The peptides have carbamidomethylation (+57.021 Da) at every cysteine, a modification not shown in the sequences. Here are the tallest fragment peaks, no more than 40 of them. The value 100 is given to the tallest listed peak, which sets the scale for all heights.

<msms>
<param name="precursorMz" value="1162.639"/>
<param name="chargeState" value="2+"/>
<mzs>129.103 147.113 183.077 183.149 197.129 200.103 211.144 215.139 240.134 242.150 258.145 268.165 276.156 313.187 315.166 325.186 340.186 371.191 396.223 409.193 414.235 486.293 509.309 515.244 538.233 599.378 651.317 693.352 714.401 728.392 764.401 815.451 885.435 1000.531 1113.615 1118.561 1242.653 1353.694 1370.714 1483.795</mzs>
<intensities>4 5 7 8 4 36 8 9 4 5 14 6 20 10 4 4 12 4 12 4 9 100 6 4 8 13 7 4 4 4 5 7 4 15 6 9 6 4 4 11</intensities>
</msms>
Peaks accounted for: y1 (147.113), y2 (276.156), y4 (486.293), y5 (599.378), y6 (714.401), y7 (815.451), y9 (1000.531), y10 (1113.615), y11 (1242.653), y12 (1370.714), y13 (1483.795), b2 (200.103), b3 (313.187), b4 (414.235), b7 (728.392), y1-H2O (129.103), y2-H2O (258.145), y12-NH3 (1353.694), b2-NH3 (183.077), b4-H2O (396.223), b5-H2O (509.309), int. IP-CO (183.149), int. IT-H2O (197.129), int. IP (211.144), int. IT (215.139), int. QI (242.150), int. LNS (315.166), int. PIE (340.186), int. LQE (371.191)
Best candidate: AQITLNSILQEIGQTDIPIEK, probability 99%
Mods: none; Elemental formula: C102H174N26O35; Share of listed intensity explained: 86%; Backbone bonds with an ion: 15 of 20; Order not shown by the fragments: A1-Q2, L5-S7, G13-Q14, P18-I19

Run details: Species in the dataset: Spodoptera frugiperda and Trichoplusia ni. The sample: strain: Sf21; material: cells; extract: tryptic peptides, high pH reversed-phase prefractionated; method: MaxQuant Andromeda peak list, HCD FTMS. Protease: trypsin. Peaks come from MaxQuant's processed lists, in which most multiply charged fragments are given as 1+.